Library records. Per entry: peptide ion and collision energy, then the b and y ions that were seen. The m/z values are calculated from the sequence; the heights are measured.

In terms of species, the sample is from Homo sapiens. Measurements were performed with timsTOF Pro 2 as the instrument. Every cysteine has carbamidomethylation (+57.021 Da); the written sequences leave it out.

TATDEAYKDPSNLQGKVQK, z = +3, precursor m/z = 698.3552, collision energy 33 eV
389.167 76 b4
518.209 48 b5
549.817 34 y10^2
589.246 42 b6
647.283 72 b12^2
671.378 89 y12^2
687.415 89 y6
752.910 77 y13^2
788.428 100 y14^2
910.463 81 y16^2
960.987 58 y17^2
995.432 57 b9

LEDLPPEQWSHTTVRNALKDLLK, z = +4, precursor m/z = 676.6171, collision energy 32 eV
243.134 81 b2
358.161 61 b3
471.245 53 b4
568.298 38 b5
585.372 45 y10^2
686.420 69 y12^2
717.338 61 b12^2
767.862 54 b13^2
798.465 60 y14^2
891.505 100 y15^2
922.452 63 b8
955.534 43 y16^2
1068.582 91 y18^2
1108.577 62 b19^2
1117.108 32 y19^2
1295.685 21 y22^2

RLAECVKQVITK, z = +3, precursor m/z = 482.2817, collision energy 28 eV
248.160 10 y2
341.230 68 b3
361.245 60 y3
460.313 72 y4
470.272 89 b4
488.286 31 y8^2
493.266 50 b8^2
542.800 100 b9^2
588.372 50 y5
599.342 83 b10^2
630.303 56 b5
649.866 46 b11^2
716.466 95 y6
729.371 53 b6
857.466 87 b7
1084.593 31 b9

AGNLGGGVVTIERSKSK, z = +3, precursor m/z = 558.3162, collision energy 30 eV
234.145 5 y2
243.109 3 b3
356.193 5 b4
362.240 1 y3
413.214 6 b5
424.253 4 y7^2
449.272 2 y4
470.236 2 b6
474.777 4 y8^2
524.311 7 y9^2
573.846 1 y10^2
602.356 13 y11^2
605.373 3 y5
626.326 1 b8
630.867 40 y12^2
659.378 100 y13^2
715.920 32 y14^2
734.416 1 y6
763.918 5 b16^2
772.941 11 y15^2
801.452 8 y16^2
826.442 2 b10
847.500 5 y7
948.547 15 y8
1047.616 11 y9
1146.684 2 y10
1203.706 1 y11
1260.727 2 y12
1317.749 1 y13

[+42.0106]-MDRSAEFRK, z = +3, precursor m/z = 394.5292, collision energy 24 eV
225.645 37 y3^2
303.214 17 y2
445.186 26 b3
447.251 38 y7^2
450.282 68 y3
504.765 100 y8^2
518.237 25 b8^2
532.218 7 b4
579.325 36 y4
603.255 16 b5
650.362 16 y5
732.298 38 b6
737.394 20 y6

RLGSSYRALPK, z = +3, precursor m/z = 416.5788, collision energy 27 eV
244.166 9 y2
270.192 16 b2
410.725 69 b7^2
414.246 20 b4
428.287 17 y4
446.243 100 b8^2
489.772 17 y9^2
501.278 17 b5
502.785 28 b9^2
546.314 13 y10^2
551.312 18 b10^2
584.388 25 y5
664.341 19 b6
747.451 1 y6
834.483 10 y7
891.480 10 b8
978.537 2 y9
1091.621 10 y10

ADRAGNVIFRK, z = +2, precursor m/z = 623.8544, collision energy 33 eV
303.214 82 y2
450.282 100 y3
563.366 80 y4
585.274 88 b6
662.435 67 y5
684.342 47 b7
797.426 72 b8

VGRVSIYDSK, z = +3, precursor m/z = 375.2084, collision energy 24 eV
234.145 70 y2
313.198 19 b3
349.172 62 y3
412.267 29 b4
484.264 41 y8^2
499.299 82 b5
512.235 86 y4
512.775 100 y9^2
612.383 27 b6
625.319 35 y5
712.351 22 y6
775.446 17 b7
811.420 32 y7

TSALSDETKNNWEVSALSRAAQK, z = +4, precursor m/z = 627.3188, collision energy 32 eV
373.208 34 b4
417.246 42 y4
422.754 49 y8^2
460.240 18 b5
466.270 51 y9^2
515.804 32 y10^2
573.347 47 y5
575.267 9 b6
580.325 58 y11^2
660.379 28 y6
673.365 32 y12^2
730.386 100 y13^2
738.834 24 b13^2
773.463 17 y7
844.500 3 y8
931.532 44 y9
966.500 48 y17^2
1030.600 23 y10
1067.530 42 y19^2
1159.643 33 y11
1161.538 28 b11

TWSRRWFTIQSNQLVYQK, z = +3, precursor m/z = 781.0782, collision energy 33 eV
344.188 84 b5^2
438.235 72 y3
537.303 66 y4
681.857 100 b10^2
778.446 63 y6
782.394 56 b12^2
846.424 99 b13^2
902.966 44 b14^2
952.500 53 b15^2
1034.032 58 b16^2
1098.061 16 b17^2
1107.579 89 y9

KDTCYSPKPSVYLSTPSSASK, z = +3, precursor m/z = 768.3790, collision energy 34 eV
392.214 57 y4
490.729 52 b8^2
505.208 23 b4
539.255 84 b9^2
570.301 44 y11^2
576.299 36 y6
632.306 49 b11^2
662.343 49 y13^2
668.271 63 b5
677.346 27 y7
713.837 60 b12^2
755.303 43 b6
764.378 52 y8
770.379 78 b13^2
818.433 100 y16^2
864.419 73 b15^2
877.463 17 y9
899.965 63 y17^2
980.451 53 b8
1040.526 27 y10
1088.017 49 y20^2
1139.594 81 y11
1226.626 6 y12
1323.679 29 y13